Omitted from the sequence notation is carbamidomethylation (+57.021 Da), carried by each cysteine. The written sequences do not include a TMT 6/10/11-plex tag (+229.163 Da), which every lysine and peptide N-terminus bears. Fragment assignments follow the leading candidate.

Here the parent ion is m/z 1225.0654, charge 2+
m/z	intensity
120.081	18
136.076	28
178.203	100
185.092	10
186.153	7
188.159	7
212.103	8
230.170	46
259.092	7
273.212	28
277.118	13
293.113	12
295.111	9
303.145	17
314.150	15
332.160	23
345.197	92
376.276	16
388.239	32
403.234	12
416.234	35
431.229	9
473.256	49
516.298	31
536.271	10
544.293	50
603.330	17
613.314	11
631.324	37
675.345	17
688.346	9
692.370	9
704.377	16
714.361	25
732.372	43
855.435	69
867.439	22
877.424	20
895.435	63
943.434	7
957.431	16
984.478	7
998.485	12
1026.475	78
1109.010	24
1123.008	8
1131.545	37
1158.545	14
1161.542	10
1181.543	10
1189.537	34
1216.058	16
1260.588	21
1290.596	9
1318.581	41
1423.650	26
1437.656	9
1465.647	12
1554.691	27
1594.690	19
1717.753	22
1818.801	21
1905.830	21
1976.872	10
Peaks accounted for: y5 = 536.271 | y6 +R = 692.370 | y7 +Y = 855.435 | y8 +E = 984.478 | y9 +F = 1131.545 | y10 +E = 1260.588 | y11 +Y = 1423.650 | y12 +M = 1554.691 | y13 +Y = 1717.753 | y14 +T = 1818.801 | y15 +S = 1905.830 | y16 +A = 1976.872 | b1 +D = 345.197 | b2 +A = 416.234 | b3 +G = 473.256 | b4 +A = 544.293 | b5 +S = 631.324 | b6 +T = 732.372 | b7 +Y = 895.435 | b8 +M = 1026.475 | b9 +Y = 1189.537 | b10 +E = 1318.581 | b11 +F = 1465.647 | b12 +E = 1594.690 | b14++ +YR = 957.431 | b17++ +PSF = 1123.008 | y6-NH3 = 675.345 | b5-H2O = 613.314 | b6-H2O = 714.361 | b7-H2O = 877.424 | a2 = 388.239 | a4 = 516.298 | a5 = 603.330 | a6 = 704.377 | a7 = 867.439 | a8 = 998.485 | a9 = 1161.542 | a11 = 1437.656 | p-H2O++ = 1216.058 | int(PS) = 185.092 | int(EF) = 277.118 | int(YE) = 293.113 | int(YM) = 295.111 | int(PSF-H2O) = 314.150 | int(PSF) = 332.160 | int(PSFV) = 431.229 | imm. F = 120.081 | imm. Y = 136.076 | whole tag = 230.170
Proposed sequence: DAGASTYMYEFEYRPSFVS
ID confidence: 0.99
Mods: only the fixed ones
Elemental formula: C109[13C]4H158N23[15N]O35S
Theoretical neutral mass: 2448.1147 Da
Explained intensity: 82%
Cleavages seen: 15 of 18
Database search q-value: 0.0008
Source protein: Carboxylesterase 1D (Ces1d, Q8VCT4)
Specificity: one end was not made by the enzyme
Order not shown by the fragments: P15-F17, V18-S19

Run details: The sample derives from Mus musculus. Sample details: run type: fraction series; material: liver; genotype: Hlcs floxed; time: 24 h fasted; tmt mix: eGFP-injected control and iCre-injected Hlcs liver knockout; fraction: 14. The protein sample was treated with trypsin for digestion. Spectra were recorded on Orbitrap Fusion Lumos using HCD fragmentation.